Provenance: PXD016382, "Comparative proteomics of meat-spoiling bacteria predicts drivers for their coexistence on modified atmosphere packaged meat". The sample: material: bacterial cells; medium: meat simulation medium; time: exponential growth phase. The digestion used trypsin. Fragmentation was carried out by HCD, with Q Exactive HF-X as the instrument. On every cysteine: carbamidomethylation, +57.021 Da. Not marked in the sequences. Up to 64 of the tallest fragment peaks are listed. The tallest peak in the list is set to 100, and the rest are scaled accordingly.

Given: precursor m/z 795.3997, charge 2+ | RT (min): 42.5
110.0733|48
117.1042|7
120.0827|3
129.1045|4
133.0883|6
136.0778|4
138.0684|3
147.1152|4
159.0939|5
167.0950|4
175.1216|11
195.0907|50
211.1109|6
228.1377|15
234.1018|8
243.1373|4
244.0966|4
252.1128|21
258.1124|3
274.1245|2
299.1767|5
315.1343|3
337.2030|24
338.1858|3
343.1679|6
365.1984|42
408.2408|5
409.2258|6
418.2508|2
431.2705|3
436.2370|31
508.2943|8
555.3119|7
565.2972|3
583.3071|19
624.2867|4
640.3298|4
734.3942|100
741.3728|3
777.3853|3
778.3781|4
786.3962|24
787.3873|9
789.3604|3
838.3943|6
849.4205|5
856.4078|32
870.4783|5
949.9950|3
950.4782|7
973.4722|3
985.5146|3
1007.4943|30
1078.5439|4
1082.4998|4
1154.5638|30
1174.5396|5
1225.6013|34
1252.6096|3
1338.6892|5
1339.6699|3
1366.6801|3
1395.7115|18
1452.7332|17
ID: HGGIAFGTDPEVAYR
Confidence: 0.99
Chemical formula: C71H104N20O22
Theoretical neutral mass: 1588.7634 Da
Mass error: +13.5 ppm
Matched intensity: 85%
Bonds covered: 13 of 14
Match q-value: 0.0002
Protein's organism: Brochothrix thermosphacta
Stretches of unproven order: P10-E11
Peaks accounted for: 175.1216 (y1), 338.1858 (y2), 409.2258 (y3), 508.2943 (y4), 734.3942 (y6), 849.4205 (y7), 950.4782 (y8), 1007.4943 (y9), 1154.5638 (y10), 1225.6013 (y11), 1338.6892 (y12), 1395.7115 (y13), 1452.7332 (y14), 195.0907 (b2), 252.1128 (b3), 365.1984 (b4), 436.2370 (b5), 583.3071 (b6), 640.3298 (b7), 741.3728 (b8), 856.4078 (b9), 1082.4998 (b11), 1252.6096 (b13), 234.1018 (b3-H2O), 565.2972 (b6-H2O), 838.3943 (b9-H2O), 167.0950 (a2), 337.2030 (a4), 408.2408 (a5), 555.3119 (a6), 786.3962 (precursor-H2O(2+)), 228.1377 (int. GGI), 299.1767 (int. GGIA), 110.0733 (immonium H), 120.0827 (immonium F), 136.0778 (immonium Y)